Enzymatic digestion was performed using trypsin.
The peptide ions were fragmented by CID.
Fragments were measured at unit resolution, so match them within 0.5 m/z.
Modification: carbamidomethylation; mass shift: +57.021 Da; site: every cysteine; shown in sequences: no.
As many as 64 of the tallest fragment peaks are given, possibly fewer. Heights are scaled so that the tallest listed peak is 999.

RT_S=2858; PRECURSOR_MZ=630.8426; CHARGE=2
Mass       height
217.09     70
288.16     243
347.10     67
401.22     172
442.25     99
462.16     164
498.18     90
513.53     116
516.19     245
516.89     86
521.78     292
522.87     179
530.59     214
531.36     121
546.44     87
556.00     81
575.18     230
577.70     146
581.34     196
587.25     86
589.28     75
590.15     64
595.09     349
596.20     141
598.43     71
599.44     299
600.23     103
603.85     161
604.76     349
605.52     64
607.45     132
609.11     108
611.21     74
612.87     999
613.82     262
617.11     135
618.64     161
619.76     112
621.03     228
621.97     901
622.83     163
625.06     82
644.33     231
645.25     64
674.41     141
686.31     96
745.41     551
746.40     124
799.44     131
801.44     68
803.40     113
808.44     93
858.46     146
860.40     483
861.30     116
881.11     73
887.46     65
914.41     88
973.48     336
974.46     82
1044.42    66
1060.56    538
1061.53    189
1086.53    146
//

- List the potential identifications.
  VTSDLTNEIIR
Probability correct: 0.99

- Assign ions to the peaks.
  288.16  b3 or y2
401.22  y3
498.18  b5-18
516.19  b5
581.34  y10(2+)
589.28  a6
621.97  precursor-18(2+)
644.33  y5
645.25  y5+i
745.41  y6
746.40  y6+i
858.46  y7
860.40  b8
861.30  b8+i
973.48  y8
974.46  y8+i
1060.56  y9
1061.53  y9+i
1086.53  b10

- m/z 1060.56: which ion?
  That peak, m/z 1060.56, is y9: the last 9 residues (SDLTNEIIR), charge 1+.

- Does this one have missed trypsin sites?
  No missed cleavages.

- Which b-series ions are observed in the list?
  b5, b8 and b10.

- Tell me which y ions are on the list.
  y3, y5, y6, y7, y8, y9 and y10.